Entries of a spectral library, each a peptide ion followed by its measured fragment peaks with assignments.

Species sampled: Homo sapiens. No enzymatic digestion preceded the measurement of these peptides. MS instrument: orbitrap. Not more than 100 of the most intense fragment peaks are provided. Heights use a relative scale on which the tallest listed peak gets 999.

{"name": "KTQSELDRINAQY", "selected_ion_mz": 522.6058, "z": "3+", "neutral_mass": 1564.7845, "MZ": [182.0818, 136.0760, 165.0550, 1185.6250, 1273.6860, 1565.7938, 129.1028, 1256.6628, 1228.6670, 293.1135, 247.1085, 958.4852, 1384.7156, 1027.5194, 1168.6018, 574.2849, 1256.6398, 1238.6442, 1211.6455, 1071.5745, 1154.5745, 1153.5714, 1228.6368, 119.0499, 123.0445, 1057.5319, 1356.7238, 1366.7017, 147.0449, 916.4849, 1145.5946, 1128.5676, 292.1296, 956.4793, 212.1396, 899.4620, 230.1143, 999.5259, 230.1508, 1100.5645, 586.7975, 828.4224, 862.4053, 941.4632, 427.2275, 570.2999, 239.1546, 698.3584, 601.1145, 1127.5796, 195.1128, 129.0664, 556.2742, 584.3171, 1267.6434, 612.3490, 626.7812, 811.4402, 802.3987, 587.3226, 217.0824, 364.1515, 1044.5505, 499.2634, 599.1173, 845.3824, 543.2810, 683.3908, 1129.5574, 314.1827, 358.2090, 200.1032, 445.2431, 202.0861, 700.4159, 830.4033, 1146.5718, 829.4447, 1138.5590, 525.2789, 670.3619, 1010.4934, 1110.5529, 199.0717, 347.1228, 302.0624, 296.1701, 371.1678, 110.0682, 628.3367, 940.4722, 423.1979, 871.4511, 130.0504, 341.1821, 171.0767, 1045.5387, 542.7750, 557.2615, 1258.6237], "I": [999, 993, 691, 673, 652, 582, 494, 489, 402, 289, 259, 243, 219, 177, 166, 163, 142, 135, 128, 123, 115, 112, 100, 93, 93, 92, 81, 80, 80, 80, 69, 69, 66, 66, 64, 62, 60, 55, 55, 54, 54, 52, 51, 50, 49, 49, 48, 48, 47, 44, 43, 43, 42, 42, 42, 41, 41, 41, 39, 39, 39, 39, 37, 37, 37, 37, 36, 35, 35, 33, 33, 33, 32, 31, 31, 31, 31, 30, 30, 30, 29, 29, 29, 29, 28, 27, 27, 26, 26, 25, 25, 24, 24, 24, 24, 23, 23, 23, 23, 22], "assignment": ["y1", "Y immonium", "", "b10", "", "p", "", "b11", "a11", "y2-NH3", "", "", "b12", "", "b10-NH3", "b5", "", "b11-H2O", "", "b9", "", "", "", "", "", "", "a12", "b12-H2O", "", "", "", "", "y2-H2O", "", "b2-H2O", "", "TQ internal", "", "b2", "", "", "", "y7-NH3", "b8-NH3", "b4-H2O", "", "", "", "", "", "", "", "b5-H2O", "b10-H2O 2+", "", "", "", "", "b7", "", "SE internal", "y3-NH3", "", "DRIN internal", "", "", "", "", "", "", "b3", "AQ internal", "b4", "", "", "", "", "", "", "", "", "", "", "SE-H2O internal", "", "", "", "", "", "", "", "", "", "", "b3-NH3", "", "", "", "b5-NH3", ""]}
Confidence: 0.99